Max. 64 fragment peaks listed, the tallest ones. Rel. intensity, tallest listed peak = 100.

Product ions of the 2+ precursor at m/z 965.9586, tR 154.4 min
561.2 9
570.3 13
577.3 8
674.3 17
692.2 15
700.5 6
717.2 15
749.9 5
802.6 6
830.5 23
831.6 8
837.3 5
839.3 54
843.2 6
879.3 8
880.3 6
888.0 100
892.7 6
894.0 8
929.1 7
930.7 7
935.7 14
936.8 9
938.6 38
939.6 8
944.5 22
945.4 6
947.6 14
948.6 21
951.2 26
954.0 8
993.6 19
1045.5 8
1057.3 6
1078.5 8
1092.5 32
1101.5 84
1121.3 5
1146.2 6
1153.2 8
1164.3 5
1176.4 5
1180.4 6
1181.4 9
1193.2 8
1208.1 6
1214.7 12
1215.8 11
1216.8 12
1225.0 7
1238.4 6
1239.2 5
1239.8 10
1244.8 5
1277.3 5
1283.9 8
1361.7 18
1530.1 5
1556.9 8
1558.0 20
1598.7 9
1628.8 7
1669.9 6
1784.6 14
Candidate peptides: {"[+43.0058]-IIGNEFIYVFDDEADK": 0.90}
Monoisotopic mass: 1929.8996 Da
Mass error: +1.6 ppm
Cleavages seen: 11 of 15
Protein's organism: Bacillus subtilis
Residues whose order the peaks leave open: I2-E5, D12-E13
Fragment matches:
561.2 9 none
570.3 13 b5
577.3 8 y5
674.3 17 y6-H2O
692.2 15 y6
700.5 6 b6-NH3
717.2 15 b6
749.9 5 none
802.6 6 a7
830.5 23 b7
831.6 8 none
837.3 5 none
839.3 54 y7
843.2 6 none
879.3 8 none
880.3 6 none
888.0 100 y15²⁺
892.7 6 none
894.0 8 none
929.1 7 none
930.7 7 none
935.7 14 none
936.8 9 none
938.6 38 y8
939.6 8 y8 13C
944.5 22 none
945.4 6 none
947.6 14 none
948.6 21 none
951.2 26 none
954.0 8 none
993.6 19 b8
1045.5 8 none
1057.3 6 none
1078.5 8 none
1092.5 32 b9
1101.5 84 y9
1121.3 5 none
1146.2 6 none
1153.2 8 none
1164.3 5 none
1176.4 5 none
1180.4 6 none
1181.4 9 none
1193.2 8 none
1208.1 6 none
1214.7 12 y10
1215.8 11 y10 13C
1216.8 12 none
1225.0 7 none
1238.4 6 none
1239.2 5 none
1239.8 10 b10
1244.8 5 none
1277.3 5 none
1283.9 8 none
1361.7 18 y11
1530.1 5 none
1556.9 8 none
1558.0 20 none
1598.7 9 b13
1628.8 7 none
1669.9 6 b14
1784.6 14 b15

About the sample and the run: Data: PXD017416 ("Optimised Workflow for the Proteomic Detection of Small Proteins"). In terms of species, the sample is from Bacillus subtilis subsp. subtilis str. 168. The sample: strain: 168 trp+; material: cells; extract: Lys-C digest; method: LTQ Orbitrap Elite, CID. The spectra were recorded with CID fragmentation. MS2 resolution: low (0.5 m/z tolerance).